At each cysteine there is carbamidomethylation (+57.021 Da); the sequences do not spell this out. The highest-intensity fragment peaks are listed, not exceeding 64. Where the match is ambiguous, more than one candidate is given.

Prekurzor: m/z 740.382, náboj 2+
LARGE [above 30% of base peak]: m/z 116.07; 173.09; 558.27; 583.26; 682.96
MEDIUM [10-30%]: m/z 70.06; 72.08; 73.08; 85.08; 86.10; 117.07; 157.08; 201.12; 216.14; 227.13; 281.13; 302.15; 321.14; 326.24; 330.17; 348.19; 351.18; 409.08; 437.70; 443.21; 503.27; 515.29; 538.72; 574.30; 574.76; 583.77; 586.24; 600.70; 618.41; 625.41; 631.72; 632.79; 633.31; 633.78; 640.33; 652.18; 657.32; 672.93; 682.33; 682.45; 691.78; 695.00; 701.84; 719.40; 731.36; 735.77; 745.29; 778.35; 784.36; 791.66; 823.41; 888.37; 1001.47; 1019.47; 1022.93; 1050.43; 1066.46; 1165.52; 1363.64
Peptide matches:
1. VTFLGTGSAMPVSGR (prob. 0.60)
2. anything else (prob. 0.40)
Precursor neutral mass: 1478.749 Da
Fragment annotation:
mz,ion
70.06,immonium P
72.08,immonium V
86.10,immonium L/I
302.15,y3-NH3
330.17,b3-H2O
348.19,b3
515.29,y5
640.33,y13 2+
682.33,y14-NH3 2+
1001.47,y11-H2O

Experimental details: Taxonomy: Haloferax mediterranei ATCC 33500. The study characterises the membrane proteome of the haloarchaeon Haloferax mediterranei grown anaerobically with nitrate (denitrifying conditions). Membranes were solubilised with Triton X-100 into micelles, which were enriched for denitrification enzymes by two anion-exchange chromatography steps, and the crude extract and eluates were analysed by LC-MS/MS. Experimental condition: strain: R-4 (ATCC 33500); material: membrane fraction (detergent micelles); genotype: wild type; treatment: anaerobic with 50 mM nitrate (denitrifying); time: 6 days anaerobic incubation; medium: 20% salt water with 0.5% yeast extract; extract: Triton X-100 solubilised membrane proteins; method: reversed-phase peptide LC, positive ESI QTOF, Auto MS/MS. Protein cleavage by trypsin. The data were collected using CID fragmentation.